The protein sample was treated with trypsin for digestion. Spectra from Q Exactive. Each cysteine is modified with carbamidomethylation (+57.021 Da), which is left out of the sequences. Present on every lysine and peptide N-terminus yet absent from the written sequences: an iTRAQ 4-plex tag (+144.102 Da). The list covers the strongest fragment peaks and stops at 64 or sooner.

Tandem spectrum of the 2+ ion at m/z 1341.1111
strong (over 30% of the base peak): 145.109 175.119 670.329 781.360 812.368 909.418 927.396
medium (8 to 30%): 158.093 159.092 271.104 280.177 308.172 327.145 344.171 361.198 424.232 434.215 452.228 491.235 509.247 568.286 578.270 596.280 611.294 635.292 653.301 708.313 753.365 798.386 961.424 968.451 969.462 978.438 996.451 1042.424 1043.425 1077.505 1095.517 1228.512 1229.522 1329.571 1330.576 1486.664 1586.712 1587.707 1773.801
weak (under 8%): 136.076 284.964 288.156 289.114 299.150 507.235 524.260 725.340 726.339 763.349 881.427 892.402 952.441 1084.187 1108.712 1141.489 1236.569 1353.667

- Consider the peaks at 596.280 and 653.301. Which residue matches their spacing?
  The distance between the peaks is 57.021, which fits the residue mass of glycine (G), 57.021.

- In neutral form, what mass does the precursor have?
  2680.208 Da, i.e. (m/z − 1.00728) × 2.

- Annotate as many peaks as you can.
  {"y1": 175.119, "y2": 361.198, "y3": 524.260, "y4": 611.294, "y5": 725.340, "y6": 812.368, "y7": 927.396, "y8": 1042.424, "y9": 1141.489, "y10": 1228.512, "y11": 1329.571, "y14": 1586.712, "b1": 308.172, "b3": 452.228, "b4": 509.247, "b5": 596.280, "b6": 653.301, "b7": 781.360, "b8": 909.418, "b9": 996.451, "b10": 1095.517, "y1-17": 158.093, "y2-17": 344.171, "y3-17": 507.235, "y5-17": 708.313, "b3-18": 434.215, "b4-18": 491.235, "b5-18": 578.270, "b6-18": 635.292, "b7-18": 763.349, "b9-18": 978.438, "b10-18": 1077.505, "b12-17": 1236.569, "a1": 280.177, "a3": 424.232, "a5": 568.286, "a7": 753.365, "a8": 881.427, "a9": 968.451, "int. SNS-18": 271.104, "int. SVT": 288.156, "int. SNS": 289.114, "immonium Y": 136.076, "immonium W": 159.092, "cleaved tag": 145.109, "a9 13C": 969.462, "y10 13C": 1229.522, "y11 13C": 1330.576, "y14 13C": 1587.707}

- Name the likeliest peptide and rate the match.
  #1 YGSGSGQQSVTGVTSVDDSNSYWR (0.99)

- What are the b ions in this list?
  b1, b3, b4, b5, b6, b7, b8, b9 and b10.

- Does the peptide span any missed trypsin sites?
  None.

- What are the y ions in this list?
  y1, y2, y3, y4, y5, y6, y7, y8, y9, y10, y11 and y14.

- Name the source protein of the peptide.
  Stromal cell-derived factor 2 (Sdf2, Q9DCT5), residues 48 to 71.